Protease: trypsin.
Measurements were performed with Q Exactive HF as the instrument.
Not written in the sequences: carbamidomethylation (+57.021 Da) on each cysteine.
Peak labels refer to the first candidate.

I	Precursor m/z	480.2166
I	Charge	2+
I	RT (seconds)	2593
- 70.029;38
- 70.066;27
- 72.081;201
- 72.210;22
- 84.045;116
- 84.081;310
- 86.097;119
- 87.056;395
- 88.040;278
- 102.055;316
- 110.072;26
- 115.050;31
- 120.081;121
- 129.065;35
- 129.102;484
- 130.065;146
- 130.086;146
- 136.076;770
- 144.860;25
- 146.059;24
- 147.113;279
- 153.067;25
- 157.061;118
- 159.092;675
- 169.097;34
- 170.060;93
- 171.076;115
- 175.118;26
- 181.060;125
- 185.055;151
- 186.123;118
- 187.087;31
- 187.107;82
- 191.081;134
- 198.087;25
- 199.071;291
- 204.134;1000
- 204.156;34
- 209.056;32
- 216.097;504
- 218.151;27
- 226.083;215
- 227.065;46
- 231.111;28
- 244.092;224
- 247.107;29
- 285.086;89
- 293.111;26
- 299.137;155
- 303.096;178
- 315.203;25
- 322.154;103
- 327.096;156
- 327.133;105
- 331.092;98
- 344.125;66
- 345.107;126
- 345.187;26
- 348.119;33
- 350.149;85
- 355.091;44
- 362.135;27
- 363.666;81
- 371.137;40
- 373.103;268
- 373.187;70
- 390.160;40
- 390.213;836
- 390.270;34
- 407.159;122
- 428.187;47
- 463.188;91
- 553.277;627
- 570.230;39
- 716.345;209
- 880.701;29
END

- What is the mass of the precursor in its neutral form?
  958.419 Da, the result of (m/z minus 1.00728) times 2.

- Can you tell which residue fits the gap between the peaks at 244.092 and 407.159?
  With a residue mass of 163.063, tyrosine (Y) matches the gap of 163.067.

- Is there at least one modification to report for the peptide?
  The answer is no.

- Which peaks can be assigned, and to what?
  y1 +K = 147.11, y2 +G = 204.13, y3 +W = 390.21, y4 +Y = 553.28, y5 +Y = 716.35, b2 +NE = 244.09, b3 +Y = 407.16, b4 +Y = 570.23, y1-H2O = 129.10, y1-NH3 = 130.09, y2-H2O = 186.12, y2-NH3 = 187.11, y3-NH3 = 373.19, b2-H2O = 226.08, b2-NH3 = 227.07, a1 = 87.06, a2 = 216.10, int(EY) = 293.11, int(YY-CO) = 299.14, int(YW-CO) = 322.15, int(YY) = 327.13, int(YW) = 350.15, imm E-H2O = 84.05, imm K-NH3 = 84.08, imm E = 102.06, imm Y = 136.08, imm W = 159.09

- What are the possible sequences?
  NEYYWGK (confidence 0.99)

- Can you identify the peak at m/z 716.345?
  It is y5 at m/z 716.345: the last 5 residues (YYWGK), charge 1+.

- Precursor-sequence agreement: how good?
  From the calculated m/z, 480.2165, an error of +0.2 ppm follows.

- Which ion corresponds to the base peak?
  m/z 204.134, ion y2, the last 2 residues (GK), charge 1+.